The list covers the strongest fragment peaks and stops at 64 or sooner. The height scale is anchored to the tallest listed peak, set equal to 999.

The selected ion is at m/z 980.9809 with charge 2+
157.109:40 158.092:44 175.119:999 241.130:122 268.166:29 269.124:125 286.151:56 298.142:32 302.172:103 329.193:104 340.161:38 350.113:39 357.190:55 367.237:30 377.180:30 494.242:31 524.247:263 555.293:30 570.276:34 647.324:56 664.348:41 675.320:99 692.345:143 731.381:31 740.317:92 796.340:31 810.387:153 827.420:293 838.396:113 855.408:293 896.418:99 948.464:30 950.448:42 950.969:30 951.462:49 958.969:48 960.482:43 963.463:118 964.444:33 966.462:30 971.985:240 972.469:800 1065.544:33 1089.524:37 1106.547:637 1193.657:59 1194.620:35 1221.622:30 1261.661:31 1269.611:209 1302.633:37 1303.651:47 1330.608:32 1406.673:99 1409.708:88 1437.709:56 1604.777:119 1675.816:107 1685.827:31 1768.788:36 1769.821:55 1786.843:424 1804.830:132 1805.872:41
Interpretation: REAPTHYPLGVSEFSDR
Assignment confidence: 99%
Mods: none
Calculated monoisotopic mass: 1959.9439 Da
Measured neutral mass: 1959.947 Da
Peak assignments: y1 = 175.12; precursor-NH3^2 = 972.47; y10 = 1106.55; b16 = 1786.84; b15-H2O^2 = 827.42; b7 = 855.41; y4 = 524.25; precursor-H2O^2 = 971.99; y11 = 1269.61; b6 = 692.35; y16 = 1804.83; b2-NH3 = 269.12; y14 = 1604.78; y15^2 = 838.40; y15 = 1675.82; a3 = 329.19; b6-NH3 = 675.32; y12 = 1406.67; y8 = 896.42; y6 = 740.32; b13 = 1437.71; b2 = 286.15; b16-NH3 = 1769.82; b3 = 357.19; y1-NH3 = 158.09; a6 = 664.35; y1-H2O = 157.11; b3-NH3 = 340.16; y10-NH3 = 1089.52; b9 = 1065.54; EAP internal = 298.14; b5 = 555.29; PLGV internal = 367.24; y3 = 377.18; b11 = 1221.62; PLG internal = 268.17

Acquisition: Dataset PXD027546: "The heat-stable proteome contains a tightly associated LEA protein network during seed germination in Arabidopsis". The sample was obtained from Arabidopsis thaliana. Peptides were produced with trypsin as the protease. Mass spectrometer Q Exactive HF, fragmentation HCD.